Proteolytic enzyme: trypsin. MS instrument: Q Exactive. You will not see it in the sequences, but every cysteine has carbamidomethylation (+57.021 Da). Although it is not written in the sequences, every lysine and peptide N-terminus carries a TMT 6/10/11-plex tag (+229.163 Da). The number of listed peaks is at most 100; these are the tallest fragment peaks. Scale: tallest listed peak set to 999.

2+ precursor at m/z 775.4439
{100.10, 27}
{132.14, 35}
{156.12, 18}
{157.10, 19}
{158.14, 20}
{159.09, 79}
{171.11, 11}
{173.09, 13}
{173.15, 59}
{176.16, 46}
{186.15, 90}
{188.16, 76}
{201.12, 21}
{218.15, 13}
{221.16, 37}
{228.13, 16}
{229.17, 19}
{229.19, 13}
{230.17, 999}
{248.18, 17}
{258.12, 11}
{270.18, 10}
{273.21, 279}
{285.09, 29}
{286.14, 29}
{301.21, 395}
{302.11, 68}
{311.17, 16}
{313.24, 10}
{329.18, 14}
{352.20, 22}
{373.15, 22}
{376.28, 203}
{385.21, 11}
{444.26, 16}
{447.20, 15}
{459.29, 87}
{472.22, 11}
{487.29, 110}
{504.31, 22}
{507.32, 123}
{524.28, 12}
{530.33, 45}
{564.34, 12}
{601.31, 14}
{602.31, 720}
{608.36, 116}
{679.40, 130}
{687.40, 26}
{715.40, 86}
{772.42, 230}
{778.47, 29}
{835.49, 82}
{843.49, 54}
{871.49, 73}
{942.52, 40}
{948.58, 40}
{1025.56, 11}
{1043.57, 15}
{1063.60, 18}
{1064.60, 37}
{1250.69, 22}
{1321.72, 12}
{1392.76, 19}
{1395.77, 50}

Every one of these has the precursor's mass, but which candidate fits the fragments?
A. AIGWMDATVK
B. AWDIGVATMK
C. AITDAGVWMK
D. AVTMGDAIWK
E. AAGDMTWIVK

Candidate B.

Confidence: 0.99
Fragment annotation: 376.28 y1, 507.32 y2, 608.36 y3, 679.40 y4, 778.47 y5, 835.49 y6, 948.58 y7, 1063.60 y8, 301.21 b1, 487.29 b2, 602.31 b3, 715.40 b4, 772.42 b5, 871.49 b6, 942.52 b7, 1043.57 b8, 1025.56 b8-H2O, 273.21 a1, 459.29 a2, 687.40 a4, 843.49 a6, 157.10 internal GV, 171.11 internal IG, 173.09 internal AT, 228.13 internal GVA, 270.18 internal IGV, 286.14 internal DIG, 302.11 internal WD, 329.18 internal GVAT, 385.21 internal DIGV, 472.22 internal WDIG, 159.09 W immonium, 230.17 intact tag